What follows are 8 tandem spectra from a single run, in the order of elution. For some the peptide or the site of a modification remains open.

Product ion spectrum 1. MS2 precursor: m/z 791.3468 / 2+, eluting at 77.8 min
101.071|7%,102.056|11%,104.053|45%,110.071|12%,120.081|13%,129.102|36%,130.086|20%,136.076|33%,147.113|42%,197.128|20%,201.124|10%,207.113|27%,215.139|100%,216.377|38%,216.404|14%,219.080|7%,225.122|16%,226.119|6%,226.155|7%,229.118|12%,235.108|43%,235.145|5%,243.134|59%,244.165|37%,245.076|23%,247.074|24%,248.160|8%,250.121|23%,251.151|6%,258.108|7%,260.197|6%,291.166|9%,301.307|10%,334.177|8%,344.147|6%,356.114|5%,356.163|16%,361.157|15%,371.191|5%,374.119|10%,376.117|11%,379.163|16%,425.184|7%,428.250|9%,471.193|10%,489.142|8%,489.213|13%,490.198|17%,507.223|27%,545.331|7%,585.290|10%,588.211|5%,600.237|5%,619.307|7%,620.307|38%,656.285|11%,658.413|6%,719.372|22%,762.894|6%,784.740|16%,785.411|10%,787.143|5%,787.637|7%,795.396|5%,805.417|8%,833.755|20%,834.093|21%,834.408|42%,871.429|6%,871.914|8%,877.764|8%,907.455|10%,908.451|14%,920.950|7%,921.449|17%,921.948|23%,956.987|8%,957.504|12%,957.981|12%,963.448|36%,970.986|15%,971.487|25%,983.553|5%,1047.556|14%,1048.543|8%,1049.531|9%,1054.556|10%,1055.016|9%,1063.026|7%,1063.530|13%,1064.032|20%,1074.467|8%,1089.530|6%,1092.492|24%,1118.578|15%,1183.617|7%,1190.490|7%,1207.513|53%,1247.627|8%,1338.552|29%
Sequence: ELMDEEDVLQECK as its M+1 isotope
Probability: 99%
Other candidates: -
Fragment annotation:
imm. Q 101.071
a(1) 102.056
imm. M 104.053
y(1)-H2O 129.102
y(1)-NH3 130.086
y(1) 147.113
a(2) 215.139
int(MD-CO) 219.080
b(2)-H2O 225.122
b(2) 243.134
int(DE) 245.076
int(MD) 247.074
y(2) 250.121
int(QE) 258.108
int(EDV) 344.147
b(3)-H2O 356.163
y(3)-H2O 361.157
int(LQE) 371.191
int(DEE) 374.119
int(MDE) 376.117
y(3) 379.163
b(4)-H2O 471.193
int(DEED) 489.142
y(4)-H2O 489.213
y(4)-NH3 490.198
y(4) 507.223
b(5)-H2O 600.237
y(5) 620.307
y(6) 719.372
y(7) 834.408
y(8) 963.448
b(9) 1074.467
y(9) 1092.492
y(10)-NH3 1190.490
y(10) 1207.513
y(11) 1338.552

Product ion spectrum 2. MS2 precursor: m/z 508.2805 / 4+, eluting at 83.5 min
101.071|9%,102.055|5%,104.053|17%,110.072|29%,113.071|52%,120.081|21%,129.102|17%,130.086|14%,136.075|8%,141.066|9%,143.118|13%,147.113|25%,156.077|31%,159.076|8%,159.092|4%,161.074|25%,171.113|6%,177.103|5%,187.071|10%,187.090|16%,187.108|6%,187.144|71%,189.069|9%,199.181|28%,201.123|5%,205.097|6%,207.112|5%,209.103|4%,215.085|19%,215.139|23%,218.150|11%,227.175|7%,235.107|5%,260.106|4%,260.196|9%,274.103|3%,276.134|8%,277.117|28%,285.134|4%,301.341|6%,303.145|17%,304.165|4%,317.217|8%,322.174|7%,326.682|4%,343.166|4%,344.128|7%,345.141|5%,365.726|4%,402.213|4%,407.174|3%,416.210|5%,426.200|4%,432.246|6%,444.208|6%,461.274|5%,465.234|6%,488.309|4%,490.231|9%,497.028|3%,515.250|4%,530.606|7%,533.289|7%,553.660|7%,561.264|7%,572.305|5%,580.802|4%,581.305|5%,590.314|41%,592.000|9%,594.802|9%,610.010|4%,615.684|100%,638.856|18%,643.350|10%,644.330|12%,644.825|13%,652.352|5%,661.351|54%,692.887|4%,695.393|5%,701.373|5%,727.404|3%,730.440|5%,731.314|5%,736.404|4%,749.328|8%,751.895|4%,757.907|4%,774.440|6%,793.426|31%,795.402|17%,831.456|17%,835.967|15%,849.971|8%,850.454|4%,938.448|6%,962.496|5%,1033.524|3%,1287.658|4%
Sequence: TLLISTLHRPMDLHVFH
Probability: 95%
Other candidates: -
Fragment annotation:
imm. M 104.053
imm. H 110.072
imm. F 120.081
y(1) 156.077
a(2) 187.144
b(2) 215.139
y(2)-H2O 285.134
y(2) 303.145
y(5)^2 326.682
int(PMD) 344.128
y(3) 402.213
y(13)^3 530.606
y(10)^2 644.825
y(5) 652.352
y(11)^2 701.373
y(12)^2 751.895
y(13)^2 795.402

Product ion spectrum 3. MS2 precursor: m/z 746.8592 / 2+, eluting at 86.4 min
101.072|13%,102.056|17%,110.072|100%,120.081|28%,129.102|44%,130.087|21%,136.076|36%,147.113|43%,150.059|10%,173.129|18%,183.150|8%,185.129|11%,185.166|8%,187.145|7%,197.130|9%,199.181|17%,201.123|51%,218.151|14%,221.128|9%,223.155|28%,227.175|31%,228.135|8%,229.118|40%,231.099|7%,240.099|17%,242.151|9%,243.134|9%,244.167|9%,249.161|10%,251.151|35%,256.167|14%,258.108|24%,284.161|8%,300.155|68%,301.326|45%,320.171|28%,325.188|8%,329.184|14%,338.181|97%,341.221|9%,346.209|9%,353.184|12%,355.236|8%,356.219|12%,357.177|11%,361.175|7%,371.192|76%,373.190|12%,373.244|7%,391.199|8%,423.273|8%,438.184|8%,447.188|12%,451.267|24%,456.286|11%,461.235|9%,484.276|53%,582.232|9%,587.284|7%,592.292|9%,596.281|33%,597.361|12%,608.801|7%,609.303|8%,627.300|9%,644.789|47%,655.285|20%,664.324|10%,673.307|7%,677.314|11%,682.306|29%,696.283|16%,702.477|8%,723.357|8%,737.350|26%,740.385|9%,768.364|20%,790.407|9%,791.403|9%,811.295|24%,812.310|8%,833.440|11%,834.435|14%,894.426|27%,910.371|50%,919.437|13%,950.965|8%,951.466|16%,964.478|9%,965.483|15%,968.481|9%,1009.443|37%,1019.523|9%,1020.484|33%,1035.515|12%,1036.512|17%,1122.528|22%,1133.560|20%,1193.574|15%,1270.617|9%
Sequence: DIAALVVDNGSGMCK
Probability: 99%
Other candidates: -
Fragment annotation:
y(1)-H2O 129.102
y(1)-NH3 130.087
y(1) 147.113
a(2) 201.123
b(2) 229.118
int(IAA) 256.167
b(3) 300.155
b(4)-H2O 353.184
int(AALV) 355.236
b(4) 371.192
y(4) 438.184
b(5) 484.276
y(6) 582.232
y(7) 696.283
y(9) 910.371
y(10) 1009.443
y(11) 1122.528
y(12) 1193.574

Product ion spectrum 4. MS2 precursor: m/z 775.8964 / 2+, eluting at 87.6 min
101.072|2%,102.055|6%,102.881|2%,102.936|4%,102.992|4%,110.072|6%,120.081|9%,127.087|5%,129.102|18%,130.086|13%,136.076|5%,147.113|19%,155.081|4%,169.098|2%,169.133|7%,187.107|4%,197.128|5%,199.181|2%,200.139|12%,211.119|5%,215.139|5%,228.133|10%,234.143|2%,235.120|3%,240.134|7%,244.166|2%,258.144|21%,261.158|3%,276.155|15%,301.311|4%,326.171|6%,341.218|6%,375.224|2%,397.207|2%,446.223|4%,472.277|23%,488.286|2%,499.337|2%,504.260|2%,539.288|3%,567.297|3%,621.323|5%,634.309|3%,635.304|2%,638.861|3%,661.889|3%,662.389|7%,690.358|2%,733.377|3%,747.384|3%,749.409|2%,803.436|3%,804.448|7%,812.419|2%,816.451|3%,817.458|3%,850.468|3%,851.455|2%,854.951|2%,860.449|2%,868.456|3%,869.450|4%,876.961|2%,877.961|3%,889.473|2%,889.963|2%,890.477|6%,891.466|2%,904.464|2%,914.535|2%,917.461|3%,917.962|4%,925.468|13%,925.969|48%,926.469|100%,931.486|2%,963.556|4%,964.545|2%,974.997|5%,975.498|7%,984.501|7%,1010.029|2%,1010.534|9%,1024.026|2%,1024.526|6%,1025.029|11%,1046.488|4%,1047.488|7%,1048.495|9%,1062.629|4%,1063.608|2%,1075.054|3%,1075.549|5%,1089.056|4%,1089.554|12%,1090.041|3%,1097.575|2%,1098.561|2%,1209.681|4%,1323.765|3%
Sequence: GPPAMLPINVDPDSK
Probability: 50%
Other candidates: -
Fragment annotation:
a(2) 127.087
y(1)-H2O 129.102
y(1)-NH3 130.086
y(1) 147.113
b(2) 155.081
y(2) 234.143
y(4) 446.223
b(6) 567.297
y(13)-NH3^2 690.358
y(14)^2 747.384
y(8)-H2O 869.450
b(9) 891.466
y(9) 984.501
y(10) 1097.575

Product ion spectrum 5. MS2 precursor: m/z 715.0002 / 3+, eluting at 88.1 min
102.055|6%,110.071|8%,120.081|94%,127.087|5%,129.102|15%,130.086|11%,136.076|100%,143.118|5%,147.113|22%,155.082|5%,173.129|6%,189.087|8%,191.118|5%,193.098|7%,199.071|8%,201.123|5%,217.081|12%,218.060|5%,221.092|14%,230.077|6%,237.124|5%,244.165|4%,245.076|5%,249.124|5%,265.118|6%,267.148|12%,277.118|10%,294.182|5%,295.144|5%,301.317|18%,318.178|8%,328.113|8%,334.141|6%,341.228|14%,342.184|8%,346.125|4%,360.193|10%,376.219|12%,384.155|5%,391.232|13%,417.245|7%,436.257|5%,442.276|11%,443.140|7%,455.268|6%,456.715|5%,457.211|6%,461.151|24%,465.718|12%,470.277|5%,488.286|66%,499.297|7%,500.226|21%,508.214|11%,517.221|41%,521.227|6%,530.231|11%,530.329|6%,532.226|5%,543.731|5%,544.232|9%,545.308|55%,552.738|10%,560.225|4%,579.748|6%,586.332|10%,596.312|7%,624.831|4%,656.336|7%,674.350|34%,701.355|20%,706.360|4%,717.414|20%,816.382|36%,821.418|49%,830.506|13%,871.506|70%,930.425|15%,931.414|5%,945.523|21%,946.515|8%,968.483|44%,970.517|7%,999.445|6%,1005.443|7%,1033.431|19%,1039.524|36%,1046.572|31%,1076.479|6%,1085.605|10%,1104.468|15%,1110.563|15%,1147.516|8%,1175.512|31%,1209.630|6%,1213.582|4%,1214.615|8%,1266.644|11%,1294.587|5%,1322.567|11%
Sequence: RLATGSDDNCAAFFEGPPFK
Probability: 99%
Other candidates: -
Fragment annotation:
imm. E 102.055
imm. F 120.081
b(2)-NH3^2 127.087
y(1)-H2O 129.102
y(1)-NH3 130.086
y(1) 147.113
int(GP) 155.082
int(NC) 218.060
int(DN) 230.077
int(FE-CO) 249.124
int(FF-CO) 267.148
int(FE) 277.118
y(2) 294.182
int(FF) 295.144
int(FEG) 334.141
b(3) 341.228
y(3) 391.232
b(4) 442.276
b(9)-H2O^2 456.715
b(9)-NH3^2 457.211
b(9)^2 465.718
y(4)-H2O 470.277
y(4) 488.286
b(5) 499.297
b(10)-H2O^2 508.214
b(10)^2 517.221
b(11)-H2O^2 543.731
b(11)-NH3^2 544.232
y(5) 545.308
b(11)^2 552.738
b(12)-NH3^2 579.748
b(6) 586.332
y(6)-H2O 656.336
y(6) 674.350
b(7) 701.355
b(8) 816.382
y(7) 821.418
b(9) 930.425
y(8) 968.483
a(10) 1005.443
b(10) 1033.431
y(9) 1039.524
a(11) 1076.479
b(11) 1104.468
y(10) 1110.563
a(12) 1147.516
b(12) 1175.512
y(11) 1213.582
a(13) 1294.587
b(13) 1322.567

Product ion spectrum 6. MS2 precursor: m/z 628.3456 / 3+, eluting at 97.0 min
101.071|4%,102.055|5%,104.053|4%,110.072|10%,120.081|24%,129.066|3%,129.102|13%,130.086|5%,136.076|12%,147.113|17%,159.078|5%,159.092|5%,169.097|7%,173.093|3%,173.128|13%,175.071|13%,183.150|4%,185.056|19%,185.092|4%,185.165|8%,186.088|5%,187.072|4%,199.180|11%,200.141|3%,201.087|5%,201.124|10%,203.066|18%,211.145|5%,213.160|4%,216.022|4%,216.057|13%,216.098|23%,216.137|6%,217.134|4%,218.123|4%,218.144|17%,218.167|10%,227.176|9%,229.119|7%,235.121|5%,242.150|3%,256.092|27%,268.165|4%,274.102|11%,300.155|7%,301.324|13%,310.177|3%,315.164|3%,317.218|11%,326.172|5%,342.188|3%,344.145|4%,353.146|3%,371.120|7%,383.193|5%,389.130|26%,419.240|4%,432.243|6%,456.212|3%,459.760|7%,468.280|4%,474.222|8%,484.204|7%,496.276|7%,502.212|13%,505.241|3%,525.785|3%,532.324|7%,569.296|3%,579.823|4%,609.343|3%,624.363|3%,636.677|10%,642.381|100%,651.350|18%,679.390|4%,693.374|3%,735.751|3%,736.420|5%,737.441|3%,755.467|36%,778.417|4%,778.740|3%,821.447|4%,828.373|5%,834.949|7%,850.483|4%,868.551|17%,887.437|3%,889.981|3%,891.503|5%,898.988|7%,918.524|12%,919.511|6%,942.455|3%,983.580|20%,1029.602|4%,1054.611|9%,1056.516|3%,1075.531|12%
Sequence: PHALLFGQTPAVPLMYK
Probability: 90%
Other candidates: -
Fragment annotation:
imm. Q 101.071
imm. M 104.053
imm. H 110.072
imm. F 120.081
y(1)-H2O 129.102
y(1)-NH3 130.086
imm. Y 136.076
y(1) 147.113
b(2) 235.121
y(2) 310.177
b(4) 419.240
y(8)^2 459.760
b(5) 532.324
y(5) 651.350
b(6) 679.390
b(7) 736.420
b(15)-H2O^2 778.417
y(7) 821.447
y(8) 918.524

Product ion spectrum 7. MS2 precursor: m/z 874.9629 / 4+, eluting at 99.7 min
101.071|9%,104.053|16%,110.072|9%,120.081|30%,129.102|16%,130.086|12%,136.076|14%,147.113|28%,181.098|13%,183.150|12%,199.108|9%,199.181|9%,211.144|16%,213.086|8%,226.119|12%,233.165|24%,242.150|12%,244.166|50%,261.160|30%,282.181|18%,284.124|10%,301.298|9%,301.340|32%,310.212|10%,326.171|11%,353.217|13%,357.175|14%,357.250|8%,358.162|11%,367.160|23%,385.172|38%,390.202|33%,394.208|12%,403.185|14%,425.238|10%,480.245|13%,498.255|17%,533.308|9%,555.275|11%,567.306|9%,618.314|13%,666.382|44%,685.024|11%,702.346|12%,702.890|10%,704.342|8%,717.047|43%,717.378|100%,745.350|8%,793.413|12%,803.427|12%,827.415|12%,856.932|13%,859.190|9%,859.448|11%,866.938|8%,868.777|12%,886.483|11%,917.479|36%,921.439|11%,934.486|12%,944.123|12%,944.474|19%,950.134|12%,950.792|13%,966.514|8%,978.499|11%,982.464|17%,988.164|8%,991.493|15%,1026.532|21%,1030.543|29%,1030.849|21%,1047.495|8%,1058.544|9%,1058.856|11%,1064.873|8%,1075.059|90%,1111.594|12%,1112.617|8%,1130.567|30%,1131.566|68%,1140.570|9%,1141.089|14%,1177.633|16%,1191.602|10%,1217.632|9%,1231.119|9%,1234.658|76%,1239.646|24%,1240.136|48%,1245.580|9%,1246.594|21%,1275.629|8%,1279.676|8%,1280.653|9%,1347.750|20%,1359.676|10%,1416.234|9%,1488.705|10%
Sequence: unknown

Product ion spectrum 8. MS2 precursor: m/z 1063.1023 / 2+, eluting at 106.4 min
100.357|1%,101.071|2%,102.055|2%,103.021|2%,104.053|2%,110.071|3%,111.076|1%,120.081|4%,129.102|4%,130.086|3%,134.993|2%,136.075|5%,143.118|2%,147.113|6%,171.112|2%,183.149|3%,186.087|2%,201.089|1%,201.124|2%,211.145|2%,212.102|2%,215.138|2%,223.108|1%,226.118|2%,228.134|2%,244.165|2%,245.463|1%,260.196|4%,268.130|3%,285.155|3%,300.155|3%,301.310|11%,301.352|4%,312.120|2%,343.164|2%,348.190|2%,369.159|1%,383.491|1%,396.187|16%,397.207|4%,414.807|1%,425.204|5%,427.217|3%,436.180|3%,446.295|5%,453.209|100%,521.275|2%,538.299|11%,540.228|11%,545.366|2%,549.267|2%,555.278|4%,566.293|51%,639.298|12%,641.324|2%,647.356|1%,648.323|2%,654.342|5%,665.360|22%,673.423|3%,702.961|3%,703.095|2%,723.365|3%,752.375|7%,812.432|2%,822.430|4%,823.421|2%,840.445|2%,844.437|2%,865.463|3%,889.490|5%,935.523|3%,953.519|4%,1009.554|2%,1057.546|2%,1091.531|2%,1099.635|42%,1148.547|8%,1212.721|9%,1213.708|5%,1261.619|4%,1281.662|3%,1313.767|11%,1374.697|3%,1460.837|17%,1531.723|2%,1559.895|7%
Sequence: LNGQ[Ammonia-loss]GLVFTLPLTDQVSVIK
Probability: 70%
Other candidates: LN[Ammonia-loss]GQGLVFTLPLTDQVSVIK, probability 5%
Fragment annotation under the best match:
imm. Q 101.071
imm. F 120.081
y(1)-H2O 129.102
y(1)-NH3 130.086
int(GL-CO) 143.118
y(1) 147.113
int(GL) 171.112
int(LP-CO) 183.149
int(LP) 211.145
int(TL) 215.138
b(2) 228.134
y(2) 260.196
b(3)-NH3 268.130
b(3) 285.155
int(DQV) 343.164
int(VFT) 348.190
b(4) 396.187
int(PLTD) 427.217
b(5)-NH3 436.180
y(4) 446.295
b(5) 453.209
a(6) 538.299
y(5) 545.366
b(6)-NH3 549.267
int(PLTDQ) 555.278
b(6) 566.293
b(7)-H2O 647.356
int(PLTDQV) 654.342
b(7) 665.360
y(6) 673.423
b(8) 812.432
y(8) 889.490
y(10) 1099.635
y(11) 1212.721
y(12) 1313.767
y(13) 1460.837
y(14) 1559.895

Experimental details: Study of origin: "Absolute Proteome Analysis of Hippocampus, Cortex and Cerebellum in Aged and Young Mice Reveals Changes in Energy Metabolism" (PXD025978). The sample material stems from Mus musculus. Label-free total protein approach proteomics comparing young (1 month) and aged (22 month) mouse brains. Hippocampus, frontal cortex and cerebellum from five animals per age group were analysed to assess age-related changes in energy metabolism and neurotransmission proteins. Experimental condition: strain: C57BL/10J; extract: SDS lysate, MED FASP LysC and trypsin digest. Cleaved with trypsin. Spectra were recorded on Q Exactive HF using HCD fragmentation.